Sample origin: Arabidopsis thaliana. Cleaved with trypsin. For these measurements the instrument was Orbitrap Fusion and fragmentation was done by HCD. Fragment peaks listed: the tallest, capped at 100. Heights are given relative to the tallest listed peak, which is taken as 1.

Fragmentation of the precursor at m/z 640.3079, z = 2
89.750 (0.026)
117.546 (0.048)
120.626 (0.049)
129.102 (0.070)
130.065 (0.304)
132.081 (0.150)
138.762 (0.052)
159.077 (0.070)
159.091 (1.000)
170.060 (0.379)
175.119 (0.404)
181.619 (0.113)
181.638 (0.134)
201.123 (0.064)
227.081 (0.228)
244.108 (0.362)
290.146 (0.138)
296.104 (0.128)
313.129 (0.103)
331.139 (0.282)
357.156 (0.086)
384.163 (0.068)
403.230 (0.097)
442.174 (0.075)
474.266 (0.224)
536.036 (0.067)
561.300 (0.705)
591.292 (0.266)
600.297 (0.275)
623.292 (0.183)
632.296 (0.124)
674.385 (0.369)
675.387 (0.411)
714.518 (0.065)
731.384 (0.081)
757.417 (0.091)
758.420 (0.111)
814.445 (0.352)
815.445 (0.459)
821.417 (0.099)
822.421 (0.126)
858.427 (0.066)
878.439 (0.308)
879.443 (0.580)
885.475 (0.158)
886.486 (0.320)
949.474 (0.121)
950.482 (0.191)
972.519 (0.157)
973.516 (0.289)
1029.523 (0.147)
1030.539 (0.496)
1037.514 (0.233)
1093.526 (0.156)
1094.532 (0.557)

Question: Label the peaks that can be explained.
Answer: 175.119 y1 +R, 290.146 y2 +D, 403.230 y3 +I, 474.266 y4 +A, 561.300 y5 +S, 674.385 y6 +I, 821.417 y7 +M[Oxidation], 878.439 y8 +G, 949.474 y9 +A, 1093.526 y11 +GS, 244.108 b2 +WG, 331.139 b3 +S, 757.417 y7-CH4SO, 814.445 y8-CH4SO, 885.475 y9-CH4SO, 313.129 b3-H2O, 384.163 b4-H2O, 159.091 W immonium

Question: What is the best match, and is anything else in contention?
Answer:
1) WGSAGM[Oxidation]ISAIDR - 99%